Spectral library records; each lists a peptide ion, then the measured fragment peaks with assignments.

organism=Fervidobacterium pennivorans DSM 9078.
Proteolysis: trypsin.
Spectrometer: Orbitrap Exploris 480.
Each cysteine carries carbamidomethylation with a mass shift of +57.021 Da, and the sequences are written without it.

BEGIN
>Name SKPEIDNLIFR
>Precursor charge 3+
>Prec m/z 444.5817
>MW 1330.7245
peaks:
120.08/81 (Imm-F)
129.10/73
147.11/10
158.09/8 (y1-NH3)
175.12/43 (y1)
197.13/9
199.11/14 (b2-NH3)
216.13/17 (b2)
219.15/100
221.08/7
226.54/23
227.10/26
233.16/11
247.14/67
261.16/7
265.17/8
266.15/7
284.16/11
305.16/13 (y2-NH3)
322.19/90 (y2)
329.19/20
333.21/26
340.19/10 (int. PEI)
341.02/9
359.03/15
365.22/9
435.27/80 (y3)
442.22/9 (b4)
455.21/22 (int. PEID)
478.30/8
529.33/90
548.35/19 (y4)
569.26/10 (int. PEIDN)
642.42/66
662.40/11 (y5)
670.34/7 (b6)
760.40/8 (y6-NH3)
777.42/7 (y6)
784.38/16 (b7)
789.49/29
END
P(correct): 0.98

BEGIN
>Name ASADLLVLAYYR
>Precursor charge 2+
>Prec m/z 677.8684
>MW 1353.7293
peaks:
120.08/83
129.10/61
130.09/13
136.08/100 (Imm-Y)
143.12/7
147.11/22
159.08/6 (b2)
159.09/6
171.11/5
175.12/14 (y1)
177.10/38
185.13/6
185.16/8
186.12/12
199.18/17
200.14/6
201.12/8
205.10/12
207.11/15
215.14/6
218.15/16
226.55/13
227.18/10
233.17/15
235.11/8
258.15/5
261.16/8
272.17/5
317.22/6
331.12/6
345.14/6 (b4)
388.26/6
572.28/8 (y4)
648.35/5
685.37/12 (y5)
689.36/7
690.36/10
784.44/18 (y6)
803.45/6
897.52/15 (y7)
END
P(correct): 0.99

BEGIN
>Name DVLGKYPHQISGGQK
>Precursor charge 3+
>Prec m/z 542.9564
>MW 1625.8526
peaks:
120.08/51
129.10/100 (y1-H2O)
130.09/30 (y1-NH3)
136.08/20 (Imm-Y)
147.11/53 (y1)
175.12/10
186.12/15
187.11/84 (a2)
215.10/24 (b2)
215.14/9
226.55/13
249.12/32
258.14/12 (y2-NH3)
277.12/24
315.20/45
336.18/14
406.16/11
462.27/12 (int. LGKY)
476.25/20 (y5)
503.26/12
533.79/10
567.25/23
589.33/11 (y6)
629.40/16
650.34/17 (y12++)
680.34/14
697.40/15
706.88/9 (y13++)
707.38/11 (y13++ isotope)
711.37/14
712.38/25
717.39/10 (y7)
741.38/13
745.38/22
809.38/21
840.46/13
937.49/23
938.47/14
939.52/18
951.50/34 (y9)
END
P(correct): 0.99

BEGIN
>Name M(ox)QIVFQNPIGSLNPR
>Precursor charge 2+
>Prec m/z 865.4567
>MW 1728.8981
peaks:
120.08/35 (Imm-F)
129.10/21
136.08/12
147.11/8
159.09/8
165.07/35
175.12/9 (y1)
183.15/14
201.09/6
212.10/17 (b2-CH4SO)
226.53/9
226.56/100
229.16/8
233.16/10
258.09/7 (b2-H2O)
259.08/11 (b2-NH3)
261.16/6
272.17/24 (y2)
276.10/76 (b2)
276.14/7 (int. FQ)
325.19/11 (b3-CH4SO)
348.15/11
361.19/14 (a3)
389.18/98 (b3)
461.24/8
488.25/25 (b4)
531.27/7
608.30/8
643.34/23
760.37/8
786.93/7
849.47/6
853.49/87 (y8)
967.53/52 (y9)
1078.54/9
1095.60/41 (y10)
1207.63/6
1242.66/83 (y11)
1341.72/69 (y12)
1454.81/22 (y13)
END
P(correct): 0.99

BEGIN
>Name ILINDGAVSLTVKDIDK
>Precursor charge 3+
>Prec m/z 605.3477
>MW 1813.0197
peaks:
120.08/45
129.10/33 (y1-H2O)
130.09/9 (y1-NH3)
132.10/8
136.08/24
143.12/22
147.11/17 (y1)
157.13/17
171.11/13
171.15/12
185.13/12
185.16/18
199.15/27
199.18/84 (a2)
201.12/8
213.16/11
226.55/12
227.18/100 (b2)
228.13/9 (int. GAV)
230.08/10
243.13/16
244.17/38
247.14/9
281.15/9
287.10/8 (int. NDG)
326.24/51
358.14/15 (int. NDGA)
358.25/9
618.35/8 (y5)
631.32/8
737.89/11 (y14++)
767.39/9
780.46/8
818.46/14 (y7)
911.56/12
914.46/13
931.56/8
1018.58/32 (y9)
1027.54/8
1117.65/16 (y10)
END
P(correct): 0.99

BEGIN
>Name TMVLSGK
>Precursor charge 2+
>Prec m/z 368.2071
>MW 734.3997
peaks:
120.08/31
129.10/58 (y1-H2O)
130.09/47 (y1-NH3)
136.08/76
147.11/100 (y1)
155.08/6
157.10/52
158.09/6
175.12/23
185.16/6
187.14/6
193.10/55
204.13/16 (y2)
205.10/42 (a2)
209.10/6
221.09/7
226.56/10
230.14/16
233.10/15 (b2)
233.16/7
249.10/11
249.16/11
262.15/7
267.11/16
285.66/9
291.17/36 (y3)
294.66/25
310.18/9
351.21/21
357.20/5
363.14/17
381.15/17
404.25/21 (y4)
432.74/20
442.25/6
476.21/11
490.26/7
503.32/32 (y5)
571.30/8
634.36/6 (y6)
END
P(correct): 0.99